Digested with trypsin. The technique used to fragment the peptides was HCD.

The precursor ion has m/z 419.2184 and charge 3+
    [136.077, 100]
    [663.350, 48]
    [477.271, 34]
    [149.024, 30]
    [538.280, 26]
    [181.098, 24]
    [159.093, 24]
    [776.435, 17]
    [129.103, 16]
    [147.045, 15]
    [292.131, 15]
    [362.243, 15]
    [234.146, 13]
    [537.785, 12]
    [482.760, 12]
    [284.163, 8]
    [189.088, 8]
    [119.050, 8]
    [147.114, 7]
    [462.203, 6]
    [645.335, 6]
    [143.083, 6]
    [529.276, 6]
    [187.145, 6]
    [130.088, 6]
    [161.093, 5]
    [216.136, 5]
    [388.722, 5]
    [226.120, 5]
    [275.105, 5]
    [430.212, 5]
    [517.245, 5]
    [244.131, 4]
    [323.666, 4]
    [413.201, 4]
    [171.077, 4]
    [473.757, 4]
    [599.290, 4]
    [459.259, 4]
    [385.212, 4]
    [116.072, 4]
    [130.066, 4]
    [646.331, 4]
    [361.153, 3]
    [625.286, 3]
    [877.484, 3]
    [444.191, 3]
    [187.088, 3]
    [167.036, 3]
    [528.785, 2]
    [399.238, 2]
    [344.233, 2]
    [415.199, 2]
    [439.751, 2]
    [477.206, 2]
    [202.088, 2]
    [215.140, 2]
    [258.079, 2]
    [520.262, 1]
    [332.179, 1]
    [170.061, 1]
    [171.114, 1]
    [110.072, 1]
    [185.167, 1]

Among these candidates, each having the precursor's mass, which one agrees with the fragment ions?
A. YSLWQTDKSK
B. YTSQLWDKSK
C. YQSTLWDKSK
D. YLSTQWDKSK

C
Tally of matched b and y ions: 4 for A, 8 for B, 11 for C and 6 for D.

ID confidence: 99%
Peak assignments: 147.11 = y1, 234.15 = y2, 362.24 = y3, 477.27 = y4, 663.35 = y5, 332.18 = y5(2+), 776.44 = y6, 388.72 = y6(2+), 877.48 = y7, 482.76 = y8(2+), 292.13 = b2, 129.10 = y1-H2O, 130.09 = y1-NH3, 216.14 = y2-H2O, 344.23 = y3-H2O, 459.26 = y4-H2O, 645.34 = y5-H2O, 323.67 = y5-NH3(2+), 473.76 = y8-H2O(2+), 537.79 = y9-H2O(2+), 538.28 = y9-NH3(2+), 275.11 = b2-NH3, 361.15 = b3-H2O, 462.20 = b4-H2O, 161.09 = internal ST-CO, 171.08 = internal ST-H2O, 187.15 = internal TL-CO, 189.09 = internal ST, 215.14 = internal TL, 244.13 = internal DK, 415.20 = internal LWD, 430.21 = internal WDK, 517.25 = internal WDKS, 136.08 = immonium Y, 159.09 = immonium W